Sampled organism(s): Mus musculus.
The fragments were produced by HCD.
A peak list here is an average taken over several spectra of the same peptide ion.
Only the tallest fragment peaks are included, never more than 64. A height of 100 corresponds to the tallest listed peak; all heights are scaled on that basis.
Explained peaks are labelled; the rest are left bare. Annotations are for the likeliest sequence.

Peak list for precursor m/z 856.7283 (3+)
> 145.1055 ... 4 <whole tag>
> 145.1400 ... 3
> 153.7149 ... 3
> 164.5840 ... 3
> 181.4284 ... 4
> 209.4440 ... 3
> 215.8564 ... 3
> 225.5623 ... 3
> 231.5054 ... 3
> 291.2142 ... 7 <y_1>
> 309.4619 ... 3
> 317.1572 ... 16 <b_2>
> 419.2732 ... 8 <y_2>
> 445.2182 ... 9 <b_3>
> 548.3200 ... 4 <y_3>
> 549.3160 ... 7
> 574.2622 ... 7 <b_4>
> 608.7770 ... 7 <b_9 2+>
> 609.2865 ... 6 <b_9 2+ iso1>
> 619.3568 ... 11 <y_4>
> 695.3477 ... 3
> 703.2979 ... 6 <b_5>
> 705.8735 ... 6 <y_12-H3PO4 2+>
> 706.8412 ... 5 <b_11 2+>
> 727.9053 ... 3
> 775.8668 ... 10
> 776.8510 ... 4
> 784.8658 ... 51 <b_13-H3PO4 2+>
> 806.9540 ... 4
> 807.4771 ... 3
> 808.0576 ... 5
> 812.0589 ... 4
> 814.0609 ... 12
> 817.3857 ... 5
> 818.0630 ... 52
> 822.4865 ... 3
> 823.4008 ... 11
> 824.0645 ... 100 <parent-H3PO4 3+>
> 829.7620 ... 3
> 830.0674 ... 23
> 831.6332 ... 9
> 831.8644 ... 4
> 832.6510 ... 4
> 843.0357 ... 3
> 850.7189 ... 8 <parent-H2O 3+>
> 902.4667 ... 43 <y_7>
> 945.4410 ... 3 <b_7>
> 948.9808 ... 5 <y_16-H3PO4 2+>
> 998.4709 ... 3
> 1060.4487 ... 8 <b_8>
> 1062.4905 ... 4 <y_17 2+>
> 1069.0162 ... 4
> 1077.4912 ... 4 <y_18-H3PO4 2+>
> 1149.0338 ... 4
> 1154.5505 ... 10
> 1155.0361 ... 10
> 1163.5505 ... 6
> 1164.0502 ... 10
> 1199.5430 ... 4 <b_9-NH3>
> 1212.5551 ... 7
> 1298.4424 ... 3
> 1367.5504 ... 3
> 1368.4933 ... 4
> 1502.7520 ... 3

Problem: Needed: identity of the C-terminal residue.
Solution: Lysine, written K.

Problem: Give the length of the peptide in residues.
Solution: 20 amino acid residues.

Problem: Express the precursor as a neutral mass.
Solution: It comes to 2567.163 Da, via (m/z − 1.00728) × 3.

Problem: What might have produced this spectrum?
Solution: (+144.10)-GDQEEELDRPVSS(+79.97)PGEAEQK(+144.10) (probable, 90%); or (+144.10)-GDQEEELDRPVS(+79.97)SPGEAEQK(+144.10) (unlikely, 10%)

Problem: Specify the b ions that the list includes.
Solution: b2, b3, b4, b5, b7, b8, b9 and b11.

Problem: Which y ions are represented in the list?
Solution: y1, y2, y3, y4, y7 and y17.

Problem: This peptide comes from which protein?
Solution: Zinc finger ZZ-type and EF-hand domain-containing protein 1 (Zzef1, Q5SSH7), residues 2395 to 2414.